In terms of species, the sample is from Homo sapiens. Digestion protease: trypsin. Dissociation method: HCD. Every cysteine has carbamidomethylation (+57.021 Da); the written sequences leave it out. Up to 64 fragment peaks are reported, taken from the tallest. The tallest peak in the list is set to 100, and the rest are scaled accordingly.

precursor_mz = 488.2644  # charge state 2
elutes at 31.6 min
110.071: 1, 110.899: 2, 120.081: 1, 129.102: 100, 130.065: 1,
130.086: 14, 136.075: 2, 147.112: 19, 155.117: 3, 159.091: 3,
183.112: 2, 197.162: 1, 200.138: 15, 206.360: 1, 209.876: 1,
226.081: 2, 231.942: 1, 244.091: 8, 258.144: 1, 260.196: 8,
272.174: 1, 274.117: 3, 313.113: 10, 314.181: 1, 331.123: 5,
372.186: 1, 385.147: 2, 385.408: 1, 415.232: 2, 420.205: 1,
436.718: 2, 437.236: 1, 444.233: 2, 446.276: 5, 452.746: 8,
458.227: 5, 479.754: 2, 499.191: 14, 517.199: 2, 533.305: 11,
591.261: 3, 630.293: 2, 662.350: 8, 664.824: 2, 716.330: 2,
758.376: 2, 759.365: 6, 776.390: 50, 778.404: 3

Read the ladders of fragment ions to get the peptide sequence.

A neutral mass of 974.514 Da follows from the precursor at m/z 488.2644 with charge 2+.

y fragments, read from the C-terminus, starting with one water and one proton (19.018):
y1 147.112: +128.094 = K
y2 260.196: +113.084 = L/I
y3 446.276: +186.080 = W
y4 533.305: +87.029 = S
y5 662.350: +129.045 = E
y6 776.390: +114.040 = N
Remaining mass between the last y ion and MH+: 199.13 = a gap consistent with A + K

The b ladder begins at 1.007 (a proton) and is read from the N-terminus:
b2 200.138: +199.131 = a gap consistent with A + K
b3 314.181: +114.043 = N
b? 716.330: +402.149 = a stretch of undetermined residues
Taking water and the last b ion from MH+ leaves 241.18 = a gap consistent with K + L/I

Reading, N- to C-terminus: [199.131 Da]NESWLK (unresolved stretches are given as masses). L stands for leucine or isoleucine, which have the same mass.

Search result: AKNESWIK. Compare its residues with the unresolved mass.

AK weighs 199.132, for the gap of 199.131.
The whole peptide comes to 974.519 Da, against 974.514 measured.

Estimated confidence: 99%
Annotation: 129.102 y1-H2O, 130.086 y1-NH3, 147.112 y1, 159.091 immonium W, 183.112 b2-NH3, 200.138 b2, 226.081 internal-NE-H2O, 244.091 internal-NE, 260.196 y2, 274.117 internal-SW, 313.113 internal-NES-H2O, 314.181 b3, 331.123 internal-NES, 372.186 internal-KNE, 444.233 y7-NH3^2, 446.276 y3, 452.746 y7^2, 479.754 precursor-NH3^2, 517.199 internal-NESW, 533.305 y4, 662.350 y5, 716.330 b6, 758.376 y6-H2O, 759.365 y6-NH3, 776.390 y6